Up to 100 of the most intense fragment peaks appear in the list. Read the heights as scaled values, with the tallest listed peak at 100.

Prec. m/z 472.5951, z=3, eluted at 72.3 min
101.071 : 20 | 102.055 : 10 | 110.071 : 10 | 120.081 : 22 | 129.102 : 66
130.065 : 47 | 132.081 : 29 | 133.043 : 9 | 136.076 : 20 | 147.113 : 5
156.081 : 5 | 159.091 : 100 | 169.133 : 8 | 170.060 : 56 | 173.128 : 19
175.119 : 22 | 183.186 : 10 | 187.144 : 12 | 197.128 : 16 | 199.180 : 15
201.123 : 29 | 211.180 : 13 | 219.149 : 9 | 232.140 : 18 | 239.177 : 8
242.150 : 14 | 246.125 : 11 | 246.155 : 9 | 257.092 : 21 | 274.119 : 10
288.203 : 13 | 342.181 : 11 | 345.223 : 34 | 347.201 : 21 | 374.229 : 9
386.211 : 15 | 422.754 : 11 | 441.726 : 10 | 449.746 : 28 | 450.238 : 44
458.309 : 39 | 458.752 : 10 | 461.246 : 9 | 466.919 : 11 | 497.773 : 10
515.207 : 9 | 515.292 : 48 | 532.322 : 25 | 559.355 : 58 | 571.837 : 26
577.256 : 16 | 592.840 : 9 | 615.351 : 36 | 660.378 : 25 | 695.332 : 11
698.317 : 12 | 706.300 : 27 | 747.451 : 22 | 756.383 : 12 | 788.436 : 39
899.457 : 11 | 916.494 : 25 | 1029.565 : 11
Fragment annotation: {"101.07": "imm. Q", "159.09": "imm. W", "175.12": "y1", "246.13": "a2", "246.16": "y2", "274.12": "b2", "347.20": "y3", "386.21": "y6-NH3++", "449.75": "y7-H2O++", "450.24": "y7-NH3++", "458.75": "y7++", "466.92": "parent-NH3+++", "515.29": "y8++", "532.32": "y4", "571.84": "y9++", "615.35": "y10++", "660.38": "y5", "788.44": "y6", "916.49": "y7"}
Rank 1: WSLLQQQK[+57.0215]TAR (strong)
Mods: carbamidomethylation on K8
Precursor error: -3.3 ppm
Explained intensity: 39%
Organism: Homo sapiens
Neutral mass: 1414.763 Da
Order taken from the database: none

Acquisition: The biological source of the sample is Homo sapiens. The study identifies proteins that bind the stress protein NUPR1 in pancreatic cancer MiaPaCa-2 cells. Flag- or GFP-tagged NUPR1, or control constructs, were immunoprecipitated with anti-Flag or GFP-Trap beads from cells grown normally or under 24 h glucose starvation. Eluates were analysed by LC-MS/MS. Proteins were proteolysed with trypsin. Acquisition details: instrument Q Exactive Plus, fragmentation HCD.